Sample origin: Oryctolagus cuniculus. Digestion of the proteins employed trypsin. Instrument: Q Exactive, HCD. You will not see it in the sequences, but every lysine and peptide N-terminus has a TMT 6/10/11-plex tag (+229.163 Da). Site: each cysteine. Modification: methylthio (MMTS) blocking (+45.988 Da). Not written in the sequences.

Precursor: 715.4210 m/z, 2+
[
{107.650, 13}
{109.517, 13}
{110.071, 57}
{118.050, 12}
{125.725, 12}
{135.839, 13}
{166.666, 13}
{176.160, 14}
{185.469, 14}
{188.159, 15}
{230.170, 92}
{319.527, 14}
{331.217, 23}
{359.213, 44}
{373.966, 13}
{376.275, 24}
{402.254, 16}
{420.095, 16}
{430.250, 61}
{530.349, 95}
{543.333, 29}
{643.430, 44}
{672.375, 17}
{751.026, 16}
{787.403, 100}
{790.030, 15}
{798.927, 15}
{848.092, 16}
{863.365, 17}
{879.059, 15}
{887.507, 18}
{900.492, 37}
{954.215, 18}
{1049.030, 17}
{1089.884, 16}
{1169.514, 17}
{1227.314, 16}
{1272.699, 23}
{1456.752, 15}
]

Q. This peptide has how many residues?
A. Number of residues: 9.

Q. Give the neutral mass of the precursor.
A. Neutral mass = 2 × (m/z − 1.00728) = 1428.827 Da.

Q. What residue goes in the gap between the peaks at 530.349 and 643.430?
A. The residue mass of leucine or isoleucine (L/I) is 113.084, which matches the gap of 113.081.

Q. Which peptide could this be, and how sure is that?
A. EAIEDLPGK (99%)

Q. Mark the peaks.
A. 376.275 [y_1+], 530.349 [y_3+], 643.430 [y_4+], 887.507 [y_6+], 359.213 [b_1+], 430.250 [b_2+], 543.333 [b_3+], 672.375 [b_4+], 787.403 [b_5+], 900.492 [b_6+], 331.217 [a_1+], 402.254 [a_2+], 230.170 [intact tag]